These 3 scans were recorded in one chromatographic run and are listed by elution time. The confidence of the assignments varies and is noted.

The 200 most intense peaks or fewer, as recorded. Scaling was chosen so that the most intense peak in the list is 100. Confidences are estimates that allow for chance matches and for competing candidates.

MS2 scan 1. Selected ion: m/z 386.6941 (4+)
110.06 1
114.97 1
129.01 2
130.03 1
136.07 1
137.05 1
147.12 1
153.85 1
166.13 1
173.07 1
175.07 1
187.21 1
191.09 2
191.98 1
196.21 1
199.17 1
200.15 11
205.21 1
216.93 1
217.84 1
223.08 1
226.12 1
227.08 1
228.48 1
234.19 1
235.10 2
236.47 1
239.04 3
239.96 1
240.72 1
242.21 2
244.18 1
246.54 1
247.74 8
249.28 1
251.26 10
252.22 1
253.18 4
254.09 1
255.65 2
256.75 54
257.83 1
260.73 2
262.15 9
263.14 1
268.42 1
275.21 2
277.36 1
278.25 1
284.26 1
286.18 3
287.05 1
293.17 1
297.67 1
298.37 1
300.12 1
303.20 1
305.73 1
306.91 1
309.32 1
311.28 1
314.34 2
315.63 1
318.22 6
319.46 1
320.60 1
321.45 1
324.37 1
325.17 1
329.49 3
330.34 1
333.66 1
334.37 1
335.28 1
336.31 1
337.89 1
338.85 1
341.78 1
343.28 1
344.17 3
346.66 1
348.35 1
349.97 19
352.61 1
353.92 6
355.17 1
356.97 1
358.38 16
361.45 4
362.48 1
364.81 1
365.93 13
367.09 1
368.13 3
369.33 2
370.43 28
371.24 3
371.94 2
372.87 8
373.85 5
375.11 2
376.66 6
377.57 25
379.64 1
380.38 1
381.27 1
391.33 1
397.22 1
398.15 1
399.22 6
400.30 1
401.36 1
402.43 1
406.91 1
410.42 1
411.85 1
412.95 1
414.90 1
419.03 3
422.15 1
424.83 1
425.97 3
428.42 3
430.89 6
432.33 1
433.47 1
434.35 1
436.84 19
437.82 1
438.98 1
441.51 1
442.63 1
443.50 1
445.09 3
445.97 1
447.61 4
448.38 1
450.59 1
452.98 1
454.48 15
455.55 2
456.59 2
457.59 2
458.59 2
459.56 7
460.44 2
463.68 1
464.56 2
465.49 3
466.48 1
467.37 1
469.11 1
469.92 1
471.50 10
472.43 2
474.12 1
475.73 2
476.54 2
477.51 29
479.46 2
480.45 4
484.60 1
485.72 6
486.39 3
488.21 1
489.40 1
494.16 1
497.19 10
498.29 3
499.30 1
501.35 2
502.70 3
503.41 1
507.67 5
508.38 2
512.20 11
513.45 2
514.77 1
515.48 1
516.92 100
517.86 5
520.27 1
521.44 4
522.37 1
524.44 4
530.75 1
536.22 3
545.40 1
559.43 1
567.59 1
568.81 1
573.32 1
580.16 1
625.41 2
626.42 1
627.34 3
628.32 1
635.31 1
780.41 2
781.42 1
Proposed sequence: GGPREPWHDIHSR (prob. 0.95)
Molecular formula: C67H98N24O19; Share of listed intensity explained: 40%; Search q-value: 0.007
Interpreted peaks:
200.15 → y3^2
256.75 → y4^2
262.15 → y2
349.97 → y8^3 or b4-18
368.13 → b4
399.22 → y3
400.30 → y3 isotope
475.73 → y7^2
477.51 → y11^3
497.19 → b5
498.29 → b5 isotope
512.20 → y4
516.92 → b9^2
524.44 → y8^2
627.34 → y5
628.32 → y5 isotope
780.41 → b7
781.42 → b7 isotope

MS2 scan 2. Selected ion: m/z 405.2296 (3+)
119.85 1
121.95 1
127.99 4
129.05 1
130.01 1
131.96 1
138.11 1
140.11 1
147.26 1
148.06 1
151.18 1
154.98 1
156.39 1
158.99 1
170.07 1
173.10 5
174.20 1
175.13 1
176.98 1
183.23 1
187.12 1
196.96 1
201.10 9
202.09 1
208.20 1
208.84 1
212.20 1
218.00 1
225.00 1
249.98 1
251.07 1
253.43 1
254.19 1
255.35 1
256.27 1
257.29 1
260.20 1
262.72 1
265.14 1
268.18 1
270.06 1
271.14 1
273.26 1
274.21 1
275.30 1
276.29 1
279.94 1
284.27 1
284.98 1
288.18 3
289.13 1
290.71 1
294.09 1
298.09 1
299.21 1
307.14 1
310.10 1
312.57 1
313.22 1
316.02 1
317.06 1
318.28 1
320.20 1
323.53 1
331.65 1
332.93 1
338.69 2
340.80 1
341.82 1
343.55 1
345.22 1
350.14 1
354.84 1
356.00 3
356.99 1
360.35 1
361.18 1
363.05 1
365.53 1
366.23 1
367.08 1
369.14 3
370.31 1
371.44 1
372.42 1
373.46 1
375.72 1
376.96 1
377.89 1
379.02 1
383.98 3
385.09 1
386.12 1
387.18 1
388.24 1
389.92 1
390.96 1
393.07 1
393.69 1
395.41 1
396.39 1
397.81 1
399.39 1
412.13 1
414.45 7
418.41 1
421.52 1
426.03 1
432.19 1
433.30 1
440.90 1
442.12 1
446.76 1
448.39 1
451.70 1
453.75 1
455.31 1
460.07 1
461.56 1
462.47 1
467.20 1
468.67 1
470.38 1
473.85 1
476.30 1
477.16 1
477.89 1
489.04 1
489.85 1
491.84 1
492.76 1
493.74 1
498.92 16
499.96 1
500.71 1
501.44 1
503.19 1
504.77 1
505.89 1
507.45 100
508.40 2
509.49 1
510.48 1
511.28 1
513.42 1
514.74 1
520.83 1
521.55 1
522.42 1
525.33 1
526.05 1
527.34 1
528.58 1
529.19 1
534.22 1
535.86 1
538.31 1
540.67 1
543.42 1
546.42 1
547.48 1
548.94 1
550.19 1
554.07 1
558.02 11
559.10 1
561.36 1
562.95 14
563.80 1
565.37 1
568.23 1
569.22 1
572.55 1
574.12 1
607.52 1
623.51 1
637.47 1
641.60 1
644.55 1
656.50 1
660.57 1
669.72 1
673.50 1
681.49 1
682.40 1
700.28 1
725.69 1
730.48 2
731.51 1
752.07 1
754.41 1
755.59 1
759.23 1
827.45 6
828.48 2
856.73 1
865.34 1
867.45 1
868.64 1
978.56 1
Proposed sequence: VTWPGYHIIK (prob. 0.98)
Molecular formula: C60H88N14O13; Share of listed intensity explained: 65%; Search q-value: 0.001
Interpreted peaks:
173.10 → a2
201.10 → b2
369.14 → b3-18
370.31 → b3-18 isotope
414.45 → y7^2
498.92 → y8-17^2
507.45 → y8^2
558.02 → y9^2
827.45 → y7
828.48 → y7 isotope

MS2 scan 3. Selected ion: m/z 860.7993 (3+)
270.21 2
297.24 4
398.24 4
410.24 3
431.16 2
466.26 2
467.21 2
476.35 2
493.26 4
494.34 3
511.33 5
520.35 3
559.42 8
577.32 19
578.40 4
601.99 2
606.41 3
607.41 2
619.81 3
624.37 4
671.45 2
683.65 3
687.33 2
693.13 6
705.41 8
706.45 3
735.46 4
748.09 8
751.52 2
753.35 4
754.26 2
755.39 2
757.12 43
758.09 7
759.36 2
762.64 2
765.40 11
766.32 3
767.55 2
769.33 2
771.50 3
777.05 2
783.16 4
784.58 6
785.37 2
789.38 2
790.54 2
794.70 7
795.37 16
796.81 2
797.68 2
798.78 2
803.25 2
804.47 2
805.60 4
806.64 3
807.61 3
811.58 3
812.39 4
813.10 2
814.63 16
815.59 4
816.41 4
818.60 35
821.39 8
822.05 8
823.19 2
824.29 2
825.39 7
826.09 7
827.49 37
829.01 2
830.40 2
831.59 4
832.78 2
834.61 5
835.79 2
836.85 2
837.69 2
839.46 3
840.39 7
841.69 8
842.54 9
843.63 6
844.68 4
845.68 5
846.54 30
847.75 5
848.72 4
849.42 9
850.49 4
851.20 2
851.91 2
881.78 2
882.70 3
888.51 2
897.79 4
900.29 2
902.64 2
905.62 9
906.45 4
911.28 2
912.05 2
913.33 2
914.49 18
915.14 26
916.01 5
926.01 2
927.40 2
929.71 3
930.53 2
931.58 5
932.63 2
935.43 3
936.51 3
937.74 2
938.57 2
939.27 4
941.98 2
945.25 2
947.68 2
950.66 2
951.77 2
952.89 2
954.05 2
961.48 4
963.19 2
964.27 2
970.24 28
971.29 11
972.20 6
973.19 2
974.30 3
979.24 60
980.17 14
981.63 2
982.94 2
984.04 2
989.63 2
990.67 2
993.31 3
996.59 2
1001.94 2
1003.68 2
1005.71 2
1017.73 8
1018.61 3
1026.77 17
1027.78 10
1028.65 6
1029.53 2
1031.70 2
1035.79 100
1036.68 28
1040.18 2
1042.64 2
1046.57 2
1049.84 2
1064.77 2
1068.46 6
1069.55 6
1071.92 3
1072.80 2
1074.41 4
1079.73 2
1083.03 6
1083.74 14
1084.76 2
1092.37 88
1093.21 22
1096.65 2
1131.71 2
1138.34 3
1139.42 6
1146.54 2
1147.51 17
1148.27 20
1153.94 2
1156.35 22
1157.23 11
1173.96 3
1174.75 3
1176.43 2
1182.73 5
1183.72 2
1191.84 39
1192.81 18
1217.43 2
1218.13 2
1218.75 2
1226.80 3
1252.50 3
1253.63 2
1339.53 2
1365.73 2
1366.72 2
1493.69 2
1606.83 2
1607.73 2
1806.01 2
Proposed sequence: unknown

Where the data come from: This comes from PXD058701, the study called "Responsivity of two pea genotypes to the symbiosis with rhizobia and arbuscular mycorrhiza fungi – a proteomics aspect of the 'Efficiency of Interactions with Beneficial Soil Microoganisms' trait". Species sampled: Lathyrus oleraceus. The study compares root proteome responses of a highly symbiotically responsive pea genotype (k-8274) and a low-responsive genotype (k-3358) grown in non-sterile soil. Plants were left uninoculated, given mineral nitrogen, inoculated with rhizobia, or co-inoculated with rhizobia and arbuscular mycorrhizal fungi, and roots were harvested after four weeks. This deposit holds only a subset of runs (control and rhizobia plus AMF). Sample details: strain: k-3358 (low responsive); material: root; treatment: non-inoculated control; time: 4 weeks growth; medium: non-sterile soil. Peptides were produced with trypsin as the protease. Tandem mass spectra were obtained on LTQ Orbitrap by means of CID fragmentation. Fragment m/z values are accurate only to about 0.5.